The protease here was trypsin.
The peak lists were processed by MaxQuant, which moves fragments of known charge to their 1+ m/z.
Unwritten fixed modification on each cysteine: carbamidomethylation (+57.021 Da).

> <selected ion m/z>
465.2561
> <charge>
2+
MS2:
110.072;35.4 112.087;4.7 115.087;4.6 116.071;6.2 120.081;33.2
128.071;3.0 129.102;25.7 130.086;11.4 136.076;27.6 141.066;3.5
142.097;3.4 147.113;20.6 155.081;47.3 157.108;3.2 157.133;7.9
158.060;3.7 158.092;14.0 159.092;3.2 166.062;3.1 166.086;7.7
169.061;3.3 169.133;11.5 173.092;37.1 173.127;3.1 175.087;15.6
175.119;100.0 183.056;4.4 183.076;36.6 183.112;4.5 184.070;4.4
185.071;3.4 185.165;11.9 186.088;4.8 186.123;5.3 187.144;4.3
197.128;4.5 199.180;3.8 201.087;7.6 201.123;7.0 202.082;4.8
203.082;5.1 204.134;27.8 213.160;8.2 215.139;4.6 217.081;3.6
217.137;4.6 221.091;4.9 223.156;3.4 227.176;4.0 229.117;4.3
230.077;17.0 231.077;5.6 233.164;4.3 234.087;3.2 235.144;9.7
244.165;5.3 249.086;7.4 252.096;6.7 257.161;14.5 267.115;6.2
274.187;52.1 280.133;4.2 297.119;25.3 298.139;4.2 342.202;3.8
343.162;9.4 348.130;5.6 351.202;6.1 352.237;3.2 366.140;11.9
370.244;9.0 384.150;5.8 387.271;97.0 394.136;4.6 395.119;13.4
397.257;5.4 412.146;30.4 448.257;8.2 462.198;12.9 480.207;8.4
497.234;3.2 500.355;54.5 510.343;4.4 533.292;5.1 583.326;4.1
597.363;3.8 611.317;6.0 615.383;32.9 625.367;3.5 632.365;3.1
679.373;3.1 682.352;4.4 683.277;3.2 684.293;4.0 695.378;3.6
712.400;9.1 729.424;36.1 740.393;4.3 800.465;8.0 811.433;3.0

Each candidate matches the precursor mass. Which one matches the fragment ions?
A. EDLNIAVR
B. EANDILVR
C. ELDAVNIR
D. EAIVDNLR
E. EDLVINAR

Answer: B, EANDILVR. Matched fragment ions of the b and y series: 3 for A, 8 for B, 2 for C, 4 for D and 2 for E.

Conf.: confident, 99%
Explained peaks:
y1: 175.119
y2: 274.187
y3: 387.271
y4: 500.355
y5: 615.383
y6: 729.424
y7: 800.465
b2: 201.087
y1-H2O: 157.108
y1-NH3: 158.092
y2-NH3: 257.161
y3-NH3: 370.244
y6-NH3: 712.400
b2-H2O: 183.076
b3-H2O: 297.119
b4-H2O: 412.146
a2: 173.092
internal LV-CO: 185.165
internal AN: 186.088
internal IL-CO: 199.180
internal DI-CO: 201.123
internal ND-CO: 202.082
internal LV: 213.160
internal IL: 227.176
internal DI: 229.117
internal ND: 230.077
internal DIL: 342.202
internal NDI: 343.162
Imm-R-NH3: 112.087